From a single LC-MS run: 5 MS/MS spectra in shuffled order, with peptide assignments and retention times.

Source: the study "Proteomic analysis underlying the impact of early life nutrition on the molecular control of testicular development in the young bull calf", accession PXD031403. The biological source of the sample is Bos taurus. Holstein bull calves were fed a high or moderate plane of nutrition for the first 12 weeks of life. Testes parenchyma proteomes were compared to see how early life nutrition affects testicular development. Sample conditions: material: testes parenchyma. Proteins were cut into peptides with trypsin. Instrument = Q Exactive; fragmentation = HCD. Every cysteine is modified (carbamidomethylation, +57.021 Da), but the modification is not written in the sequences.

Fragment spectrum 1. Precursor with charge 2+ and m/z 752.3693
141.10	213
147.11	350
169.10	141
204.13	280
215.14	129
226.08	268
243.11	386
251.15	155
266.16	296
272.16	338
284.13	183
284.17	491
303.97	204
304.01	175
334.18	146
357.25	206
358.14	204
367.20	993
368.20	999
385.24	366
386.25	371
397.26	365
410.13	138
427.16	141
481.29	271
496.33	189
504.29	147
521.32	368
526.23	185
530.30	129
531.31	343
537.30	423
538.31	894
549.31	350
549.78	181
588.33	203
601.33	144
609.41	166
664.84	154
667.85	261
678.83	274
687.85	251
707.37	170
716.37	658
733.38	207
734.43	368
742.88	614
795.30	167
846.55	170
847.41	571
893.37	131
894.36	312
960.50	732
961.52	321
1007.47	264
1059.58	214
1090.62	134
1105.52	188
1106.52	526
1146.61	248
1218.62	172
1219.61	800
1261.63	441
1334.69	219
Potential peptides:
* NQDSVINGTEAEVK	0.99
Assignments: y1 at 147.11 | b2-NH3 at 226.08 | b2 at 243.11 | b3 at 358.14 | b4-H2O at 427.16 | b5-H2O at 526.23 | y10^2+ at 530.30 | y7 at 733.38 | y8 at 847.41 | y9 at 960.50 | y10 at 1059.58 | y11 at 1146.61 | y12 at 1261.63
Recorded at 39.1 min

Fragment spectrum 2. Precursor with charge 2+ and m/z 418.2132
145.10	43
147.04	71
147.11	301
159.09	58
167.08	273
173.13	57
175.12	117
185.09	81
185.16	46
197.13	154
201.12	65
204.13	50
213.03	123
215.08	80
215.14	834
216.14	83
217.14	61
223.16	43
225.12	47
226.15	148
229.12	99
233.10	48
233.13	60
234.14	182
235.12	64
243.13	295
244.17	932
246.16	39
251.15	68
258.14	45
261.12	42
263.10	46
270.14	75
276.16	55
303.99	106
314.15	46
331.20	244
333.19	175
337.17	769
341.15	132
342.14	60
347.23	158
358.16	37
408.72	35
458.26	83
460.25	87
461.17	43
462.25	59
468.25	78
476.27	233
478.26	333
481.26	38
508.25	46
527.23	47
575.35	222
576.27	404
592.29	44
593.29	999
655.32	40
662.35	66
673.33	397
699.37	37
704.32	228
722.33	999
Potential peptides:
* LEDFSPK	0.99
Assignments: y1 at 147.11 | int. SP-H2O at 167.08 | int. SP at 185.09 | a2 at 215.14 | b2-H2O at 225.12 | y2-H2O at 226.15 | b2 at 243.13 | y2 at 244.17 | int. DF at 263.10 | y3 at 331.20 | b3 at 358.16 | y4-H2O at 460.25 | y4 at 478.26 | y5 at 593.29 | y6-H2O at 704.32 | y6 at 722.33
Recorded at 33.4 min

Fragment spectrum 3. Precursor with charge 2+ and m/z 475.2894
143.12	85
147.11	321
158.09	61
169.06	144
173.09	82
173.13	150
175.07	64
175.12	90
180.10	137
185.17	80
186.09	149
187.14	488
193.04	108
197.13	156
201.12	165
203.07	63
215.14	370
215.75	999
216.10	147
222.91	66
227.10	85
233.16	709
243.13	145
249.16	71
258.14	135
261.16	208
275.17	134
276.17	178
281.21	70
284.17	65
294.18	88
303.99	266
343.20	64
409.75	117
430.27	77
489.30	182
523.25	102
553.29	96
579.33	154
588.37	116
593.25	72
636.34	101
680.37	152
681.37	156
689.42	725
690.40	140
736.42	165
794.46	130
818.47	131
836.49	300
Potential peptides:
* IFTVTLQK	0.99
Assignments: y1 at 147.11 | a2 at 233.16 | y2-NH3 at 258.14 | b2 at 261.16 | y2 at 275.17 | y7-H2O^2+ at 409.75 | y4 at 489.30 | y5 at 588.37 | y6 at 689.42 | y7-H2O at 818.47 | y7 at 836.49
Recorded at 61.4 min

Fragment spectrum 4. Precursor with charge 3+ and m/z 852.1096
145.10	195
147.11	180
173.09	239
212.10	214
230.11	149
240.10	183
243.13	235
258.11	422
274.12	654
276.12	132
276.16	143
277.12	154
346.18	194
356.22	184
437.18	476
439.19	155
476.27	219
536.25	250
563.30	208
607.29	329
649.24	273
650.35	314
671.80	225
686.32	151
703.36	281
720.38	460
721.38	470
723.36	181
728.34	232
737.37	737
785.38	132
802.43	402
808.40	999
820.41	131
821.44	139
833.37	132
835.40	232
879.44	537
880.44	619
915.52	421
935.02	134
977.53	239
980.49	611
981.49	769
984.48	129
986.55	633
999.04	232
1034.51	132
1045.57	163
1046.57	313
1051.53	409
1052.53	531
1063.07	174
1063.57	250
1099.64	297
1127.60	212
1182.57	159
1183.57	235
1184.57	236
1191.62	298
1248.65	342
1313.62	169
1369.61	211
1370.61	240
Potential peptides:
* ATGAEQENQREQLLALVQDVVDK	0.99
Assignments: a2 at 145.10 | y1 at 147.11 | b2 at 173.09 | b3-H2O at 212.10 | b3 at 230.11 | int. GAE-H2O at 240.10 | int. GAE at 258.11 | b12^2+ at 671.80 | y6 at 703.36 | b13^2+ at 728.34 | y7 at 802.43 | b15^2+ at 820.41 | y8 at 915.52 | y9 at 986.55 | y17^2+ at 999.04 | y18^2+ at 1063.07 | y18^2+ isotope at 1063.57 | y10 at 1099.64 | y19^2+ at 1127.60 | y21^2+ at 1191.62
Likely interfering peptide: LCYVALDFEQEMATAASSSSLEK [z=3] - b2 at 274.12 | y2 at 276.16 | b3 at 437.18 | y4 at 476.27 | b4 at 536.25 | y5 at 563.30 | b5 at 607.29 | b6 at 720.38 | y7 at 737.37 | y8 at 808.40 | b7 at 835.40 | y9 at 879.44 | y10 at 980.49 | y11 at 1051.53 | y12 at 1182.57
Recorded at 98.8 min

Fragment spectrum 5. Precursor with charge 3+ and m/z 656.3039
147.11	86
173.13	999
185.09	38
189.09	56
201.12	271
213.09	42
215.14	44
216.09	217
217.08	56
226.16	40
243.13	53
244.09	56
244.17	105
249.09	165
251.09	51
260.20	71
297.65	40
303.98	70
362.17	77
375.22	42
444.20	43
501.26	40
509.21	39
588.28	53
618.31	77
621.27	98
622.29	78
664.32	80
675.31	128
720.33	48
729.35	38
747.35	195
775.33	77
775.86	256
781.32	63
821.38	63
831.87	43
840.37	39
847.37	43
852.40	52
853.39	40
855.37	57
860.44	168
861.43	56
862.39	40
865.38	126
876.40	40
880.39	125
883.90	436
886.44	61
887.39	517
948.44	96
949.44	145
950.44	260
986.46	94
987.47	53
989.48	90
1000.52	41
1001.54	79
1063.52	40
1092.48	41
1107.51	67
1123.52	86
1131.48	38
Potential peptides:
* SISEGPSWHVPDSPSCPK	0.99
Assignments: y1 at 147.11 | a2 at 173.13 | int. PS at 185.09 | int. SE-CO at 189.09 | b2 at 201.12 | int. PD at 213.09 | int. SE at 217.08 | y2-H2O at 226.16 | y2 at 244.17 | y8^2+ at 444.20 | y5 at 588.28 | y6 at 675.31 | y13^2+ at 747.35 | y14^2+ at 775.86 | y15-NH3^2+ at 831.87 | y15^2+ at 840.37 | y16^2+ at 883.90 | y8 at 887.39 | y9 at 986.46 | y10 at 1123.52
Likely interfering peptide: EHQNIQDLEIENEDLK [z=3] - y2 at 260.20 | y3 at 375.22 | b4 at 509.21 | y5 at 618.31 | b5 at 622.29 | y7 at 860.44 | b7 at 865.38 | y8 at 989.48 | b9 at 1107.51
Recorded at 55.1 min